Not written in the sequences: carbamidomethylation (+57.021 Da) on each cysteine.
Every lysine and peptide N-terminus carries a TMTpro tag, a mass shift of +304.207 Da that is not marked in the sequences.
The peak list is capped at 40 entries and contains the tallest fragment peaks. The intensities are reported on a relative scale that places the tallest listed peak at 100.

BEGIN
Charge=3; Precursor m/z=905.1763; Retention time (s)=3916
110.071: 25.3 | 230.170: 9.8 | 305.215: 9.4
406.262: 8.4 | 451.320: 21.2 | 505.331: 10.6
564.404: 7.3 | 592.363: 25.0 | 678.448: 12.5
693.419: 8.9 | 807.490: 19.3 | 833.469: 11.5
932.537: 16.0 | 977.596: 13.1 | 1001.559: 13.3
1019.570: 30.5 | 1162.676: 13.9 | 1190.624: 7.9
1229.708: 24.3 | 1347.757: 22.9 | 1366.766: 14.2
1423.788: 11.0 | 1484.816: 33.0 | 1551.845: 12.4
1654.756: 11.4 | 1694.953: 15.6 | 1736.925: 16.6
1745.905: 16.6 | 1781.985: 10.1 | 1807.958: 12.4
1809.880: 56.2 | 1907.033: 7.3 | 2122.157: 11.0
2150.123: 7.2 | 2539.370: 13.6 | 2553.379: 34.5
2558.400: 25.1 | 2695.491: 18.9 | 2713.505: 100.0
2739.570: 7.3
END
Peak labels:
110.071 → imm(H)
305.215 → cleaved tag
406.262 → b1
451.320 → y1
505.331 → b2
564.404 → y2
592.363 → b3
678.448 → y3
807.490 → y4
833.469 → b6
932.537 → b7
977.596 → y6
1001.559 → b8-H2O
1019.570 → b8
1162.676 → y8
1229.708 → b10
1347.757 → y10
1366.766 → b11
1423.788 → b12
1484.816 → y11
1551.845 → b13
1694.953 → y13
1736.925 → b15
1781.985 → y14
1807.958 → b16
1907.033 → b17
2122.157 → y18
2150.123 → b19
2713.505 → parent
Peptide: TVSPGSVSPIHGQGQAVENLK
Match probability: 99%
Other possibilities: -
PTMs: only the fixed ones | Elemental formula: C106[13C]14H199N29[15N]4O37 | Calculated mass: 2712.5056 Da | Mass error: +0.6 ppm | Share of listed intensity explained: 72% | Bonds covered: 16 of 20 | Measured neutral mass: 2712.507 Da

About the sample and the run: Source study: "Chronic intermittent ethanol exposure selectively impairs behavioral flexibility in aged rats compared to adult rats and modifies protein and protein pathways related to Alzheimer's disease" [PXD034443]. The sample under study is from Rattus norvegicus. The sample: material: hippocampus; time: young adult (8 weeks old at start); tmt mix: ethanol gavage and water gavage rats; fraction: 3. Digestion protease: trypsin. What were the spectra measured on? Q Exactive HF.